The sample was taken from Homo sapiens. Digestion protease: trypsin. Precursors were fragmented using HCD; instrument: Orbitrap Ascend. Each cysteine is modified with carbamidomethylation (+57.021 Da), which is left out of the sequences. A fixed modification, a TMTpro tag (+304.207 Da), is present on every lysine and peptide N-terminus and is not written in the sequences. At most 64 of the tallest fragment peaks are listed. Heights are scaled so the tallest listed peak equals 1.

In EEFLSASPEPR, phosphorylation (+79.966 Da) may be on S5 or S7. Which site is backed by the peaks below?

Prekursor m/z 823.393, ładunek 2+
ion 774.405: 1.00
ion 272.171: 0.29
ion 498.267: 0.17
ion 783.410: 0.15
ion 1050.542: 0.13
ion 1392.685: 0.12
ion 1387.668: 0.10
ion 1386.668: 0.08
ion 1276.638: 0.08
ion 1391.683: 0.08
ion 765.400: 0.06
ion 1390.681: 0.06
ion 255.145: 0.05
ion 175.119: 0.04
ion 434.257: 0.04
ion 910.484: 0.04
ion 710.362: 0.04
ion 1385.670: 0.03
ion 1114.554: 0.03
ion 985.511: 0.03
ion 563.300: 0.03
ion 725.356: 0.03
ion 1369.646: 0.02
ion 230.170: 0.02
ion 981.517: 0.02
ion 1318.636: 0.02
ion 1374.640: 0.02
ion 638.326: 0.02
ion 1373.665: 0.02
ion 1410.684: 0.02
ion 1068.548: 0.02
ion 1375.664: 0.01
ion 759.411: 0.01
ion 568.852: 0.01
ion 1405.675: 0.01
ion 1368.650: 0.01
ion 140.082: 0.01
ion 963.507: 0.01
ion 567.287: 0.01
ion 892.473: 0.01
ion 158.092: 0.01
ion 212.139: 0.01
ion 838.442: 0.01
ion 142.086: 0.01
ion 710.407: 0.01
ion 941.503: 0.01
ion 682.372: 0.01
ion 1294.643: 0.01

It sits on S7: EEFLSAS(+79.97)PEPR. Checked against b5 at 910.484 and b6 at 981.517: S7 fits, no fit for S5.

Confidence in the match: 0.99
Marked peaks:
y1 +R 175.119
y2 +P 272.171
y4 +PE 498.267
b1 +E 434.257
b2 +E 563.300
b3 +F 710.362
b5 +LS 910.484
b6 +A 981.517
y1-NH3 158.092
y2-NH3 255.145
y5-H3PO4 567.287
y6-H3PO4 638.326
y7-H3PO4 725.356
y8-H3PO4 838.442
y9-H3PO4 985.511
y10-H3PO4 1114.554
b5-H2O 892.473
b6-H2O 963.507
b7-H3PO4 1050.542
b9-H3PO4 1276.638
a3 682.372
precursor-H3PO4++ 774.405